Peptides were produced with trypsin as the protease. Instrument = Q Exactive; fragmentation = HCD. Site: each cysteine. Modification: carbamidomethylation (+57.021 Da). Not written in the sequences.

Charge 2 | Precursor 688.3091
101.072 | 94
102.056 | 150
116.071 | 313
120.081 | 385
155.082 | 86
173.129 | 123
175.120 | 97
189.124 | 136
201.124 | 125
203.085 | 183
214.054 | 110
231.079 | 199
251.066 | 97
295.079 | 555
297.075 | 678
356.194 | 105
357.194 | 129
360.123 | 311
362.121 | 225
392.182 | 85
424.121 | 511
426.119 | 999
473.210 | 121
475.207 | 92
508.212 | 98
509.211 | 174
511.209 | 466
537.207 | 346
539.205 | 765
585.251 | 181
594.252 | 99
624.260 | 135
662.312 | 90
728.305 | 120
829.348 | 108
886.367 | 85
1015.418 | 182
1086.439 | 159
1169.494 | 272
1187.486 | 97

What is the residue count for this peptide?
13 residues.

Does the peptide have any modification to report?
Negative.

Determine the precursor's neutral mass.
Result 1374.604 Da; calc: (m/z − 1.00728) × 2.

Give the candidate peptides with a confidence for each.
FDEHAQTGEATVA (99%)

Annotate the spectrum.
101.072: Q immonium
102.056: E immonium
120.081: F immonium
189.124: y2+
508.212: b9++
585.251: b11-H2O++
594.252: b11++
728.305: b6+
829.348: b7+
886.367: b8+
1015.418: b9+
1086.439: b10+
1169.494: b11-H2O+
1187.486: b11+

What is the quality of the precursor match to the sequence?
The theoretical value, m/z 688.3099, yields a relative error of -1.1 ppm.

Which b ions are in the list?
b6, b7, b8, b9, b10 and b11.

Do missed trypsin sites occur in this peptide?
No site was missed.